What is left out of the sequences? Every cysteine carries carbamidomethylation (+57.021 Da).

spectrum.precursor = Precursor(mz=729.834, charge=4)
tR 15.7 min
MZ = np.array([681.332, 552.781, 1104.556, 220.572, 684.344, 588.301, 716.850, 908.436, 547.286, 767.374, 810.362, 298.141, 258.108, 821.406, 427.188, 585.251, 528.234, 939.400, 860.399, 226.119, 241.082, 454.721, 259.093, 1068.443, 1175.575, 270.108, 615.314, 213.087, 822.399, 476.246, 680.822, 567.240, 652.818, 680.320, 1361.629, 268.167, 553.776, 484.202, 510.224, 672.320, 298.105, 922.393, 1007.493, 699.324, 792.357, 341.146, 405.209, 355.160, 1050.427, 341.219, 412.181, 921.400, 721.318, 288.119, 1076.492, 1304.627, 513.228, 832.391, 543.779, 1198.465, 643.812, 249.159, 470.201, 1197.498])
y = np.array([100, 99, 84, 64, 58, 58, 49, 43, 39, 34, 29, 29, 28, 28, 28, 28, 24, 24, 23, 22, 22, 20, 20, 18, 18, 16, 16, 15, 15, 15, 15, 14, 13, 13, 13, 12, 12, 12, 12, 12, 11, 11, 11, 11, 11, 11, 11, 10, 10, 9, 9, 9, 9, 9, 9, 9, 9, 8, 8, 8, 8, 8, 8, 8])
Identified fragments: 405.21 [y3+], 476.25 [y4+], 547.29 [y5+], 684.34 [y6+], 821.41 [y7+], 908.44 [y8+], 454.72 [y8++], 1007.49 [y9+], 1104.56 [y10+], 552.78 [y10++], 1175.58 [y11+], 588.30 [y11++], 1304.63 [y12+], 652.82 [y12++], 1361.63 [y13+], 681.33 [y13++], 716.85 [y14++], 767.37 [y15++], 860.40 [y17++], 298.14 [b3+], 427.19 [b4+], 528.23 [b5+], 585.25 [b6+], 810.36 [b8+], 939.40 [b9+], 1068.44 [b10+], 1197.50 [b11+], 543.78 [y10-H2O++], 643.81 [y12-H2O++], 672.32 [y13-H2O++], 510.22 [b5-H2O+], 567.24 [b6-H2O+], 792.36 [b8-H2O+], 921.40 [b9-H2O+], 922.39 [b9-NH3+], 1050.43 [b10-H2O+], 226.12 [PQ internal], 241.08 [EE-H2O internal], 258.11 [QE internal], 259.09 [EE internal], 268.17 [APV internal], 270.11 [ETG-H2O internal], 288.12 [ETG internal], 355.16 [PQE internal], 412.18 [GPQE internal], 484.20 [PQEE internal]
Candidates:
#1 PAEETGPQEEEGETAGEAPVSHHAATER	probable, 90%
PTMs: none; Chemical formula: C119H182N36O50; Monoisotopic mass: 2915.2806 Da; Matched intensity: 82%; Bond coverage: 21 of 27; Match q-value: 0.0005; Order taken from the database: P1-E3, P7-Q8, G12-E13, T26-R28

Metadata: Digested with trypsin. How were the spectra acquired? On Q Exactive HF, using HCD.